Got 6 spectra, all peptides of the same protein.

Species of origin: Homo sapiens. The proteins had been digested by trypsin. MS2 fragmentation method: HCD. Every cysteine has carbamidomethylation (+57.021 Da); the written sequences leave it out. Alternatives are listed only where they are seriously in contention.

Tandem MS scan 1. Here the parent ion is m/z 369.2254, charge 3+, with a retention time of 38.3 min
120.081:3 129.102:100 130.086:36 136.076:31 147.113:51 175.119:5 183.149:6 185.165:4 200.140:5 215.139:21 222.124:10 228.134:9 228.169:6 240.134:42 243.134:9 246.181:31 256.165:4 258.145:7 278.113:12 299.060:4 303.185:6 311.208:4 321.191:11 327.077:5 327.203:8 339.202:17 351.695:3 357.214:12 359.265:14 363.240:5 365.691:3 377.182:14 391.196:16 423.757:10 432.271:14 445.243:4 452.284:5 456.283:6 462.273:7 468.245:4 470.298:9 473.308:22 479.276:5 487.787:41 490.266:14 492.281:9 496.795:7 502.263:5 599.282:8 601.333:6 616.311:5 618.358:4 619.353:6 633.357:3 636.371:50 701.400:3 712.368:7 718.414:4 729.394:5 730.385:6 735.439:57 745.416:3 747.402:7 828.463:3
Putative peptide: LEKVYNLVK, high, 99%
Peak identities: y1-H2O (129.102), y6 (735.439), y1 (147.113), y5 (636.371), internal EK-H2O (240.134), y8-H2O 2+ (487.787), y1-NH3 (130.086), imm(Y) (136.076), y2 (246.181), y4 (473.308), a2 (215.139), internal EKV-H2O (339.202), internal YNL (391.196), internal VYN (377.182), internal VYNL (490.266), y3 (359.265), y7 2+ (432.271), internal EKV (357.214), internal YN (278.113), y7-NH3 2+ (423.757), b4 (470.298), b2 (243.134), internal NL (228.134), internal NLV (327.203), b6 (747.402), y8 2+ (496.795), internal EK (258.145), y4-NH3 (456.283), y2-H2O (228.169), b6-H2O (729.394), internal NL-CO (200.140), b4-H2O (452.284), y6-NH3 (718.414), b5 (633.357), b6-NH3 2+ (365.691)

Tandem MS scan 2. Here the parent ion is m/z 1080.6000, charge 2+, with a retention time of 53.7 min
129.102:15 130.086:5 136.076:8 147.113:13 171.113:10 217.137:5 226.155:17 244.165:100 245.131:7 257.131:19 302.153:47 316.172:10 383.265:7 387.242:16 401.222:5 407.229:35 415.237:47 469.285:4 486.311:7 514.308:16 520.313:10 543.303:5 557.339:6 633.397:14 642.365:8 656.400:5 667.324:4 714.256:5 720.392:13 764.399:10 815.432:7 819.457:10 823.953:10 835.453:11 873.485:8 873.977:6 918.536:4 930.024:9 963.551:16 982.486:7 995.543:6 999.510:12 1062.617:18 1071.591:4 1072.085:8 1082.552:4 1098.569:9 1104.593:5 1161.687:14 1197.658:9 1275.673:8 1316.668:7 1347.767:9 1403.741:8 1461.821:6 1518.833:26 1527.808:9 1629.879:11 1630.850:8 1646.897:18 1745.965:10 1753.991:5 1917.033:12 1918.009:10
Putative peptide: VAMLVQGNWVVKSDILYPK, high, 99%
Peak identities: y2 (244.165), b4 (415.237), b3 (302.153), y3 (407.229), y13 (1518.833), y14 (1646.897), y9 (1062.617), y2-H2O (226.155), y8 (963.551), a4 (387.242), b5 (514.308), y1-H2O (129.102), y10 (1161.687), y5 (633.397), y1 (147.113), b9 (999.510), b17 (1917.033), y14-NH3 (1629.879), y7 (835.453), y14 2+ (823.953), b2 (171.113), b14 2+ (764.399), internal AML (316.172), y15 (1745.965), y4 (520.313), b11 (1197.658), y11 (1347.767), b10 (1098.569), y16 2+ (930.024), b14 (1527.808), y15 2+ (873.485), b6 (642.365), imm(Y) (136.076), precursor-NH3 2+ (1072.085), a5 (486.311), b9-NH3 (982.486), y14-NH3 2+ (815.432), internal ML (245.131), y12 (1461.821), y17 2+ (995.543), y1-NH3 (130.086), internal ML-CO (217.137), precursor-H2O 2+ (1071.591)

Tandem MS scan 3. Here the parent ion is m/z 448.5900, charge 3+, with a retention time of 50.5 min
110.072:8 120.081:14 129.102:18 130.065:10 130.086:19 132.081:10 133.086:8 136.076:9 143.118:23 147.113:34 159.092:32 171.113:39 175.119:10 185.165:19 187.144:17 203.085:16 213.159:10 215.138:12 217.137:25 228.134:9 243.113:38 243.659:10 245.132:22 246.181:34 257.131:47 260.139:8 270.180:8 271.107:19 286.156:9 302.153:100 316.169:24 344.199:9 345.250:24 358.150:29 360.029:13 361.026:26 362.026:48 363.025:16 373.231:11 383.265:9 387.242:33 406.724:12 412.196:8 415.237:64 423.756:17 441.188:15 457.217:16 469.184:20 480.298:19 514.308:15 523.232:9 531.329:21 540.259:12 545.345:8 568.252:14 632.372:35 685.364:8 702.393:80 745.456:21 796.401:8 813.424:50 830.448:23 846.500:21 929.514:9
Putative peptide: VAMLVQGNWVVK, high, 99%
Peak identities: b3 (302.153), y6 (702.393), b4 (415.237), b8 (813.424), b2 (171.113), y2 (246.181), y1 (147.113), a4 (387.242), imm(W) (159.092), internal GNW (358.150), internal ML-CO (217.137), y3 (345.250), internal AML (316.169), y7 (830.448), a2 (143.118), internal ML (245.132), y4 (531.329), y1-NH3 (130.086), internal LV-CO (185.165), y1-H2O (129.102), internal GNWV (457.217), internal AM (203.085), b5 (514.308), internal LV (213.159), y8 (929.514), internal VQ (228.134), internal WV (286.156), internal MLV (344.199), b8-NH3 (796.401), y6-NH3 (685.364)

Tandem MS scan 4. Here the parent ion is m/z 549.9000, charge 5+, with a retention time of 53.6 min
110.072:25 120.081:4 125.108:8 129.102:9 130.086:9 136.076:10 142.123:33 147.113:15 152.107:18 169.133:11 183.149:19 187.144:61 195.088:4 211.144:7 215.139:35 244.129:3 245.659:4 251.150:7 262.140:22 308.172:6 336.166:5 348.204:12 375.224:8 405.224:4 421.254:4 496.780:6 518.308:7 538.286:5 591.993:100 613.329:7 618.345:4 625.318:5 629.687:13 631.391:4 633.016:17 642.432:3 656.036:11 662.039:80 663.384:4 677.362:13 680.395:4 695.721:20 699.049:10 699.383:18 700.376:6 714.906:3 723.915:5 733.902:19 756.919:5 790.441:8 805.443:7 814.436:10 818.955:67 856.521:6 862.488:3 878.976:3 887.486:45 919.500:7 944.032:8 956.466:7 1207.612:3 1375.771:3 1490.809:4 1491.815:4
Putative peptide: [-17.0265]-QGELHLTPLHGILQLRPSFSYLDK, high, 99%
Peak identities: y15 3+ (591.993), y17 3+ (662.039), y14 2+ (818.955), internal LT-CO (187.144), y15 2+ (887.486), internal LT (215.139), imm(H) (110.072), y2 (262.140), y18 3+ (695.721), y12 2+ (733.902), internal PL-CO (183.149), y1 (147.113), b17 3+ (629.687), y11 2+ (677.362), internal PLH (348.204), imm(Y) (136.076), y1-H2O (129.102), y1-NH3 (130.086), y13 2+ (790.441), y3 (375.224), b17 2+ (944.032), y10 2+ (613.329), y8 (956.466), internal PLHGI (518.308), internal PL (211.144), internal LH (251.150), internal LHG (308.172), y4 (538.286), y5 (625.318), internal PLHG (405.224), internal HG (195.088), internal LHGI (421.254), imm(F) (120.081), internal PLHGIL (631.391), y2-H2O (244.129), y15-NH3 2+ (878.976)

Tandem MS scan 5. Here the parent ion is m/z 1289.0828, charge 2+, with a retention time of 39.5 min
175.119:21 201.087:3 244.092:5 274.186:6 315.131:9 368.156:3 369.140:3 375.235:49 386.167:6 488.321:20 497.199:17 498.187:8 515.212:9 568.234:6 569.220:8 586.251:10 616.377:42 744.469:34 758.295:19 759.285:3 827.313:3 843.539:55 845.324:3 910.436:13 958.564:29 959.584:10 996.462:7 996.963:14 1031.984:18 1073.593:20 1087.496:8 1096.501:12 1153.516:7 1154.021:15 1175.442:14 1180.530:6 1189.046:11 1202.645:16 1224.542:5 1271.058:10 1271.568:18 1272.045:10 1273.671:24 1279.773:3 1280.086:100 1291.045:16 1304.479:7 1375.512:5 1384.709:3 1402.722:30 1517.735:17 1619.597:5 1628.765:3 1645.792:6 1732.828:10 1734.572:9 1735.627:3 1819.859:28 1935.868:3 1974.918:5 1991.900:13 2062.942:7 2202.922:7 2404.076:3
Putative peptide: EAANEAGDSSQDEAEDDVKQITVR, high, 99%
Peak identities: precursor-H2O 2+ (1280.086), y7 (843.539), y3 (375.235), y5 (616.377), y6 (744.469), y12 (1402.722), y8 (958.564), y16 (1819.859), y11 (1273.671), y1 (175.119), y4 (488.321), y9 (1073.593), b8 (758.295), y19 2+ (1031.984), b5-H2O (497.199), y13 (1517.735), y10 (1202.645), y21 2+ isotope (1154.021), b12 (1175.442), y18 2+ isotope (996.963), y16 2+ (910.436), y18 (1991.900), y20 2+ (1096.501), y22 2+ (1189.046), y15 (1732.828), b6 (586.251), internal ANE (315.131), b5 (515.212), b6-NH3 (569.220), b5-NH3 (498.187), y20-H2O 2+ (1087.496), y19 (2062.942), y18 2+ (996.462), b13 (1304.479), b21 (2202.922), y21 2+ (1153.516), b6-H2O (568.234), y14 (1645.792), b4 (386.167), y2 (274.186), y22-NH3 2+ (1180.530), b16 (1619.597), y23 2+ (1224.542), b14 (1375.512), internal NE (244.092), y18-NH3 (1974.918), b9 (845.324), b9-H2O (827.313), y12-H2O (1384.709), y14-NH3 (1628.765), b4-H2O (368.156), b4-NH3 (369.140), b2 (201.087)

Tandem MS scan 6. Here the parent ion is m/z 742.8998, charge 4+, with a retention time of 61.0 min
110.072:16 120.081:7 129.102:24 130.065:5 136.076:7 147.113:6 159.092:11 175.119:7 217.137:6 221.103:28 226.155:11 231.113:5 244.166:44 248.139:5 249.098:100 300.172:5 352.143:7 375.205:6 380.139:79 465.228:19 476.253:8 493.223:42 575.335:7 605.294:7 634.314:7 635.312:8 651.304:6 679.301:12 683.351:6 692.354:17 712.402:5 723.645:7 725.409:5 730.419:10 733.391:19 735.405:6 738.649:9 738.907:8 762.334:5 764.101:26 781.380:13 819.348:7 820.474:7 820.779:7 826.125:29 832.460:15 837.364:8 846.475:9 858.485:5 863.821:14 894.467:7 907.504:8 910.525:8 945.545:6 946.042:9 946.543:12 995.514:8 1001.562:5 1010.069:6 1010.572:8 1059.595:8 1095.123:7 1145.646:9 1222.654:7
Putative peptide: [-17.0265]-QHMLWTGIQAKLEKVYNLVKETMPK, high, 99%
Peak identities: b2 (249.098), b3 (380.139), y2 (244.166), b4 (493.223), y21 3+ (826.125), a2 (221.103), y20 3+ (764.101), y1-H2O (129.102), y6 (733.391), a4 (465.228), imm(H) (110.072), y7 (832.460), y22 3+ (863.821), b5 (679.301), y16 2+ isotope (946.543), imm(W) (159.092), y2-H2O (226.155), y19 3+ (730.419), y14 2+ (846.475), y20 2+ (1145.646), y16 2+ (946.042), precursor-NH3 4+ (738.649), y23 3+ (907.504), y15 2+ (910.525), b7 (837.364), y9 (1059.595), y17 2+ isotope (1010.572), y4 (476.253), a3 (352.143), y19 2+ (1095.123), imm(Y) (136.076), y10 (1222.654), y5 (605.294), y3 (375.205), y8 (945.545), a5 (651.304), y1 (147.113), y17 2+ (1010.069), y12 2+ (725.409), b6-H2O (762.334), y17-NH3 2+ (1001.562), internal LW (300.172)
Probable co-eluting peptide: QFVLTLSELKRLFNLHLASLPPGHTLFSGISDR/5 at m/z 742.21, with y1 (175.119), y6 (634.314), y7 (781.380), y8 (894.467), y9 (995.514)

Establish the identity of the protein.
DNA-directed RNA polymerase III subunit RPC5 (POLR3E, Q9NVU0).

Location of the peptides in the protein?
QGELHLTPLHGILQLRPSFSYLDK (121-144), EAANEAGDSSQDEAEDDVKQITVR (153-176), VAMLVQGNWVVK (317-328), VAMLVQGNWVVKSDILYPK (317-335), QHMLWTGIQAKLEKVYNLVKETMPK (419-443), LEKVYNLVK (430-438).

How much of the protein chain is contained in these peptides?
That is 92 of 708 residues, so 13%.